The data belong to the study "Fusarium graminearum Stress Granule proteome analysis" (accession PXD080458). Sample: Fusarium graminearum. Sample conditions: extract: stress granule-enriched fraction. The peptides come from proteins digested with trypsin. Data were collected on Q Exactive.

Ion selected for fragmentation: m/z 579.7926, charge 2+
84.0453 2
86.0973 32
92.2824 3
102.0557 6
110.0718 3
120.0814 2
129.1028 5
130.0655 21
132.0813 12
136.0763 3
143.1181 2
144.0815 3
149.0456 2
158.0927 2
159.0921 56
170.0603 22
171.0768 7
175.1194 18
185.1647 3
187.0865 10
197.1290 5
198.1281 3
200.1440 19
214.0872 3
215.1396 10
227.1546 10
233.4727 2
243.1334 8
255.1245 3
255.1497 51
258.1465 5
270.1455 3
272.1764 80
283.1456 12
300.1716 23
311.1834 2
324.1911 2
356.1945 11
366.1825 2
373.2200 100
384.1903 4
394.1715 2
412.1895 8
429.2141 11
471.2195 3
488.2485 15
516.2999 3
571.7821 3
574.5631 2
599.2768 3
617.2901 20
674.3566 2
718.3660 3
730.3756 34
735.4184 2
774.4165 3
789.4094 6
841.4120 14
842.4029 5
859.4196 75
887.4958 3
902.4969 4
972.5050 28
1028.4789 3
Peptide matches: {"WLEIEDPTR": 0.99}
Mods: none
Elemental formula: C52H79N13O17
Calculated monoisotopic mass: 1157.5717 Da
Precursor mass error: -0.9 ppm
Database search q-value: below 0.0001
Species: Gibberella zeae
Precursor neutral mass: 1157.571 Da
Interpreted peaks: y1 at 175.1194, y3 at 373.2200, y4 at 488.2485, y5 at 617.2901, y6 at 730.3756, y7 at 859.4196, y8 at 972.5050, b2 at 300.1716, b3 at 429.2141, y1-NH3 at 158.0927, y3-NH3 at 356.1945, y4-NH3 at 471.2195, y5-H2O at 599.2768, y7-H2O at 841.4120, a2 at 272.1764, int. LE-CO at 215.1396, int. LE at 243.1334, E-H2O immonium at 84.0453, L/I immonium at 86.0973, E immonium at 102.0557, W immonium at 159.0921